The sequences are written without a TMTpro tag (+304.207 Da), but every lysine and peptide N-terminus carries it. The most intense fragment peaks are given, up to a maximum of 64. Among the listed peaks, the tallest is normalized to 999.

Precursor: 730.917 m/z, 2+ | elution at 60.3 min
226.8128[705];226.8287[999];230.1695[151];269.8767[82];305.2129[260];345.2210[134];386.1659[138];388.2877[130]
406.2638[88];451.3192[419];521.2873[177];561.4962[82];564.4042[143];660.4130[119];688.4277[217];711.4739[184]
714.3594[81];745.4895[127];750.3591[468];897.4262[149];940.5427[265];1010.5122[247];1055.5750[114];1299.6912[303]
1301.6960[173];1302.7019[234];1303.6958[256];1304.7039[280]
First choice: TN[Deamidated]NDFLK
How sure: 0.99
Mods: deamidation on N2
Share of listed intensity explained: 37%
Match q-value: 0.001
Organism: Bdellovibrio bacteriovorus
Order taken from the database: N3-D4
Labelled peaks:
whole tag: 305.2129
b1: 406.2638
y1: 451.3192
b2: 521.2873
y2: 564.4042
y3: 711.4739
b4: 750.3591
b5: 897.4262
y5: 940.5427
b6: 1010.5122
y6: 1055.5750

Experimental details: Protease for the digest: trypsin. Source instrument: Orbitrap Fusion Lumos.